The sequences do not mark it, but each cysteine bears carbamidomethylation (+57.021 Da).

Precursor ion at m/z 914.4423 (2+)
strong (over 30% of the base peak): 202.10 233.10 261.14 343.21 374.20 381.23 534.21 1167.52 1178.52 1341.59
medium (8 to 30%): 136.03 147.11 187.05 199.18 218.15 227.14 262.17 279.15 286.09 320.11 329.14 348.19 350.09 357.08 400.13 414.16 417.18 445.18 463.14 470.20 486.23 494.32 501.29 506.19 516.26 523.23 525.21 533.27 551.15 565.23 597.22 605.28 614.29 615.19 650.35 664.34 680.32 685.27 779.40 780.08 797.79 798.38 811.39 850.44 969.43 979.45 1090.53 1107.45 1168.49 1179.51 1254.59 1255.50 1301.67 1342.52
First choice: SNYDAVAQEAVDAIYAK, almost certain
Formula: C80H122N20O29; Theoretical neutral mass: 1826.8687 Da; Precursor error: +0.8 ppm; Cleavages seen: 13 of 16; Termini: one end was not made by the enzyme; Order not shown by the fragments: S1-N2, Y3-A5
Fragment annotation:
136.03	imm Y
147.11	y1
202.10	b2
218.15	y2
381.23	y3
463.14	b4-NH3
494.32	y4
523.23	a5
534.21	b5-NH3
551.15	b5
565.23	y5
650.35	b6
680.32	y6
779.40	y7
850.44	y8
979.45	y9
1090.53	y10-NH3
1107.45	y10
1178.52	y11
1179.51	y11 iso1

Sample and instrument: Organism(s): Trichodesmium erythraeum IMS101. Protein cleavage by trypsin. The mass spectrometer was Orbitrap Fusion. MS2 resolution: low (0.5 m/z tolerance).